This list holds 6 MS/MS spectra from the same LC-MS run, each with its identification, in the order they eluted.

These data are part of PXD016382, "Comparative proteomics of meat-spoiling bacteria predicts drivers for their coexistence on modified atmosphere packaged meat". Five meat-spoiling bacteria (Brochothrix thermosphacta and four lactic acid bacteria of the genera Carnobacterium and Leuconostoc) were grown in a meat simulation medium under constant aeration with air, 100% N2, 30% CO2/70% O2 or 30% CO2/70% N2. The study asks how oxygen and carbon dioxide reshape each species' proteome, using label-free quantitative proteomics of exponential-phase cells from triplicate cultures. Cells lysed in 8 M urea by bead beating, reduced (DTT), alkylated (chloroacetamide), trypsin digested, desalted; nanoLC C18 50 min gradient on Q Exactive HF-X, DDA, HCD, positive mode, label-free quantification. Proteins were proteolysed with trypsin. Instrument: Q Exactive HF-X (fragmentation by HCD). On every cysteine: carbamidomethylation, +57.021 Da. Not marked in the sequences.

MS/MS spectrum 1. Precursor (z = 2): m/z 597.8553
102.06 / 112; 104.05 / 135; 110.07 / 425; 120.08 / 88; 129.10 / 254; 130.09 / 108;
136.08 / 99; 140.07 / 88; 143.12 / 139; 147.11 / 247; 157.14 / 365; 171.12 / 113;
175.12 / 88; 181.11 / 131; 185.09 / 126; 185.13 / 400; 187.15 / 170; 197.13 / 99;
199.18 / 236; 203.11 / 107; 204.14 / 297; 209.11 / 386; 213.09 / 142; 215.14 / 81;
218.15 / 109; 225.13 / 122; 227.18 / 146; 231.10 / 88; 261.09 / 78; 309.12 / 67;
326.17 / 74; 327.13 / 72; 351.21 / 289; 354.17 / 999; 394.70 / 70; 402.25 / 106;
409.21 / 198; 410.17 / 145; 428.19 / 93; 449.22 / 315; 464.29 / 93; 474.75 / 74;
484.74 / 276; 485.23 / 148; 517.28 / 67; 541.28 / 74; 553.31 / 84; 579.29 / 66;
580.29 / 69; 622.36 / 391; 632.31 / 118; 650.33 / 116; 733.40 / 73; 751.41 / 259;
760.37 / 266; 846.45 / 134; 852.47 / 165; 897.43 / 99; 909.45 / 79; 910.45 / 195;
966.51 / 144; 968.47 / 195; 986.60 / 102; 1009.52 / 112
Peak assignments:
147.11	y1 +K
218.15	y2 +A
986.60	y9
209.11	b2 +HA
579.29	b5 +LQE
129.10	y1-H2O
130.09	y1-NH3
846.45	b8-H2O
181.11	a2
102.06	imm. E
110.07	imm. H
Best hit: HALQEAITLAK
Probability: 0.99
Mods: none; Error: +16.1 ppm; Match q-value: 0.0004; Organism: Carnobacterium divergens; Observed mass: 1193.696 Da
Another precursor seems to contribute: ETNTEGTLFGK (2+, m/z 598.80): y2 204.14, b2 231.10, y3 351.21, y4 464.29, y6 622.36, y7 751.41, y9 966.51

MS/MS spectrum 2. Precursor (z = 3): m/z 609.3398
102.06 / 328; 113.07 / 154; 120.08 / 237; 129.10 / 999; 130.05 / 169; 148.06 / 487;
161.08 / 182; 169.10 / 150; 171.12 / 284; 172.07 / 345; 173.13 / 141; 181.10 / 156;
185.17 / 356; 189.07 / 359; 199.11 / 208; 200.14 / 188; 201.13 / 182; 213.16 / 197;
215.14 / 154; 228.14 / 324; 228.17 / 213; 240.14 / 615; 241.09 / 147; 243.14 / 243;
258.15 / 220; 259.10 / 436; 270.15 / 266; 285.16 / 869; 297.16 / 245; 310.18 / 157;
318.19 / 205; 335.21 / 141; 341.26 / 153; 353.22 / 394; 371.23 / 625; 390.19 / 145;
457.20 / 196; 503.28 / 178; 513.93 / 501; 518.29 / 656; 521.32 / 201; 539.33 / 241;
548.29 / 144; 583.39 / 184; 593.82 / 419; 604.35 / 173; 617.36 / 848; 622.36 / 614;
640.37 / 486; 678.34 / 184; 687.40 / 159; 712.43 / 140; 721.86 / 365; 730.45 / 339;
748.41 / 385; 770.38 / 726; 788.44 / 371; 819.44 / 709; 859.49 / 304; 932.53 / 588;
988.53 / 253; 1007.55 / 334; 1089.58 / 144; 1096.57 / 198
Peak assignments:
148.06	y1 +E
390.19	y3 +IE
518.29	y4 +K
617.36	y5 +V
730.45	y6 +I
859.49	y7 +E
988.53	y8 +E
1089.58	y9 +T
593.82	y10(2+) +P
258.15	b2 +EK
371.23	b3 +L
539.33	b5 +PA
640.37	b6 +T
1096.57	b10
130.05	y1-H2O
259.10	y2-H2O
712.43	y6-H2O
240.14	b2-H2O
353.22	b3-H2O
521.32	b5-H2O
622.36	b6-H2O
102.06	a1
270.15	int(PAT)
341.26	int(IVK)
457.20	int(PTEE)
Best hit: EKLPATPTEEIVKIEE
Probability: 0.99
Mods: none; Error: +14.0 ppm; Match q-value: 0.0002; Organism: Carnobacterium divergens; Observed mass: 1824.998 Da
Another precursor seems to contribute: NGLLASLNSTAR (2+, m/z 608.84): b2 172.07, b3 285.16, y5 548.29, y7 748.41, y8 819.44, y9 932.53

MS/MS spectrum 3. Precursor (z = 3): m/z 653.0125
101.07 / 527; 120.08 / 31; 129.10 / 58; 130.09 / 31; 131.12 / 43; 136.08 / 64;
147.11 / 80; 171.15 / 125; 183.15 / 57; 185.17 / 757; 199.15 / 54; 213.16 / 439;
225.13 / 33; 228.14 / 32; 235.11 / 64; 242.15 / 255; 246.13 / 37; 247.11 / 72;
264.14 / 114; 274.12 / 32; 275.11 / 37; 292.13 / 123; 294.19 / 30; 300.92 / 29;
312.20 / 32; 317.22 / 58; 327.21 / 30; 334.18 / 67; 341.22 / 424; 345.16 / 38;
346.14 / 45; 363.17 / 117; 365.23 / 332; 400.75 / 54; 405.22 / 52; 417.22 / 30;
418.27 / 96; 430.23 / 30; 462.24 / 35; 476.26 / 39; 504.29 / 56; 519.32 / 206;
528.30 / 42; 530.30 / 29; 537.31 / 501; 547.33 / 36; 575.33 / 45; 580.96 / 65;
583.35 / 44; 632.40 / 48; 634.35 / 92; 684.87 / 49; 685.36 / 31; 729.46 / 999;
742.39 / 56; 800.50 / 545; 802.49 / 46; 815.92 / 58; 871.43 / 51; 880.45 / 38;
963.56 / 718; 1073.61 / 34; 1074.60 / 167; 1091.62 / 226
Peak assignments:
147.11	y1 +K
430.23	y4 +PAD
528.30	y9(2+)
634.35	y11(2+) +PD
684.87	y12(2+) +T
742.39	y13(2+) +D
815.92	y14(2+) +F
199.15	b2 +VV
327.21	b3 +Q
129.10	y1-H2O
130.09	y1-NH3
871.43	y15-NH3(2+)
171.15	a2
101.07	imm. Q
120.08	imm. F
Best hit: VVQFDTPDNILREPADK
Probability: 0.90
Mods: none; Error: +10.4 ppm; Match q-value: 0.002; Observed mass: 1956.016 Da

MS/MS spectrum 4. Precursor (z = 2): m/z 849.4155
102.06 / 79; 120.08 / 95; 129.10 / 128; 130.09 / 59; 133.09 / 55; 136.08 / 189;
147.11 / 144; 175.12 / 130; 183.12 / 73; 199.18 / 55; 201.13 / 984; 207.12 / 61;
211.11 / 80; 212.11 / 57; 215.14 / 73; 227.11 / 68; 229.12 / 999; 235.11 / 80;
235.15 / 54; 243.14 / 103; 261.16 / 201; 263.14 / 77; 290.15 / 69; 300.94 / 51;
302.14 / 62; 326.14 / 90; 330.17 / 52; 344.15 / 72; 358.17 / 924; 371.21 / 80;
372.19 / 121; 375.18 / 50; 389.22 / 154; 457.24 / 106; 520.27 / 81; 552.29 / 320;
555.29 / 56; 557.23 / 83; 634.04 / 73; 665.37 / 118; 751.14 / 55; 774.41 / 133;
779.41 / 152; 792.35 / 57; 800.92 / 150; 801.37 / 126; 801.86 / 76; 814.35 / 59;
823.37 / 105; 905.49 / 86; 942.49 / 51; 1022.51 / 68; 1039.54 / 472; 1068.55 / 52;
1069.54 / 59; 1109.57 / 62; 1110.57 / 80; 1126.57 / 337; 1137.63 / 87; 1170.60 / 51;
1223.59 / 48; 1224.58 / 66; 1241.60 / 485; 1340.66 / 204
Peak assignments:
147.11	y1 +K
261.16	y2 +N
389.22	y3 +Q
552.29	y4 +Y
665.37	y5 +L
779.41	y6 +N
942.49	y7 +Y
1039.54	y8 +P
520.27	y8(2+)
1126.57	y9 +S
1241.60	y10 +D
1340.66	y11 +V
229.12	b2 +DL
358.17	b3 +E
457.24	b4 +V
129.10	y1-H2O
130.09	y1-NH3
371.21	y3-H2O
372.19	y3-NH3
1022.51	y8-NH3
1223.59	y10-H2O
211.11	b2-H2O
201.13	a2
330.17	a3
215.14	int(LE-CO)
243.14	int(LE)
302.14	int(VDS)
326.14	int(EVD-H2O)
344.15	int(EVD)
102.06	imm. E
136.08	imm. Y
1224.58	y10-H2O M+1
Best hit: DLEVDSPYNLYQNK
Probability: 0.99
Mods: none; Error: +13.0 ppm; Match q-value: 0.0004; Organism: Carnobacterium divergens; Observed mass: 1696.816 Da

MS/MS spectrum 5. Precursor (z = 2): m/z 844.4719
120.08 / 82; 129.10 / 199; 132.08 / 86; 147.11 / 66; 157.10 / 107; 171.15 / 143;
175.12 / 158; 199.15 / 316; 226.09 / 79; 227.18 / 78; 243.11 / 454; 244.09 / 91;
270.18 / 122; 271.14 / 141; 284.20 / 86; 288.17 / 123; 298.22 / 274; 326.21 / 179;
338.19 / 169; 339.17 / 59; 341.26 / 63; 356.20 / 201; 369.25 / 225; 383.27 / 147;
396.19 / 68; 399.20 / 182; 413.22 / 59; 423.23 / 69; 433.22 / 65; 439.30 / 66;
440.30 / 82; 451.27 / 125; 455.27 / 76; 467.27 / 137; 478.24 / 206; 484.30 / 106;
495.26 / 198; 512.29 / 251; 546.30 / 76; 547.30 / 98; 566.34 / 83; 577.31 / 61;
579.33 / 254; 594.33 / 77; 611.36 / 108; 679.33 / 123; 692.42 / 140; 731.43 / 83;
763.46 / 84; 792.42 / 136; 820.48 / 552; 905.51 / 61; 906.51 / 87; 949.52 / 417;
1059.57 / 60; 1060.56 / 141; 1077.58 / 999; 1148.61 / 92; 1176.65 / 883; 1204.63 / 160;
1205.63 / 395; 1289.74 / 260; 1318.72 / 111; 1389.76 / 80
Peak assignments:
175.12	y1 +R
338.19	y2 +Y
451.27	y3 +L
579.33	y4 +Q
692.42	y5 +I
763.46	y6 +A
820.48	y7 +G
949.52	y8 +E
1077.58	y9 +Q
1176.65	y10 +V
1289.74	y11 +L
157.10	b2 +GV
271.14	b3 +N
399.20	b4 +Q
512.29	b5 +L
611.36	b6 +V
1059.57	y9-H2O
1060.56	y9-NH3
495.26	b5-NH3
594.33	b6-NH3
129.10	a2
243.11	int(NQ)
356.20	int(NQL)
455.27	int(VNQL)
Best hit: GVNQLVQEGAIQLYR
Probability: 0.99
Mods: none; Error: +14.2 ppm; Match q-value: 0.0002; Organism: Carnobacterium divergens; Observed mass: 1686.929 Da
Another precursor seems to contribute: VVVALGGNAILSTDASAK (2+, m/z 843.49): y1 147.11, b2 199.15, b3 298.22, b4 369.25, y7 679.33, y8 792.42, y9 905.51, y13 1204.63

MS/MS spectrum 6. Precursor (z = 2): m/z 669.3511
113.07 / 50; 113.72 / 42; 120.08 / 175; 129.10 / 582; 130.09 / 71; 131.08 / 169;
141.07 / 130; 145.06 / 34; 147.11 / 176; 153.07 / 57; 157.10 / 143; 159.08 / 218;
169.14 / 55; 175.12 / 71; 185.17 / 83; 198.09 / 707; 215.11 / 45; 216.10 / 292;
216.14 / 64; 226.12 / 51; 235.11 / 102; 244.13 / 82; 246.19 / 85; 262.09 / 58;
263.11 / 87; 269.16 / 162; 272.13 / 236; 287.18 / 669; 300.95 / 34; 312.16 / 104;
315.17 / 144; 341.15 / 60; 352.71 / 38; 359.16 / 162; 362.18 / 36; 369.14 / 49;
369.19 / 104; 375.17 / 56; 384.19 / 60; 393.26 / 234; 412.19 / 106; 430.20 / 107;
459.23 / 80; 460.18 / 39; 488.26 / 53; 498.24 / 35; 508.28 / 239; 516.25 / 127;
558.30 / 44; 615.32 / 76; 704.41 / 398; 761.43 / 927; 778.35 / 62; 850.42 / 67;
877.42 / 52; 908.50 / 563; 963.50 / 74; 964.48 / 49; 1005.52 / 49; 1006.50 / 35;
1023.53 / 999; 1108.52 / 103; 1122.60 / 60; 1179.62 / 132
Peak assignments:
147.11	y1 +K
246.19	y2 +V
393.26	y3 +F
508.28	y4 +D
704.41	y6 +PV
352.71	y6(2+)
761.43	y7 +G
908.50	y8 +F
1023.53	y9 +D
1122.60	y10 +V
1179.62	y11 +G
159.08	b2 +AS
216.10	b3 +G
315.17	b4 +V
430.20	b5 +D
129.10	y1-H2O
130.09	y1-NH3
1005.52	y9-H2O
1006.50	y9-NH3
141.07	b2-H2O
198.09	b3-H2O
412.19	b5-H2O
131.08	a2
287.18	a4
145.06	int(SG)
157.10	int(GV)
215.11	int(VD)
226.12	int(SGV-H2O)
235.11	int(DF-CO)
244.13	int(SGV)
263.11	int(DF)
272.13	int(GVD)
312.16	int(PVD)
359.16	int(SGVD)
362.18	int(VDF)
459.23	int(PVDF)
558.30	int(PVDFV)
120.08	imm. F
Best hit: ASGVDFGPVDFVK
Probability: 0.99
Mods: none; Error: +15.9 ppm; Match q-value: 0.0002; Observed mass: 1336.688 Da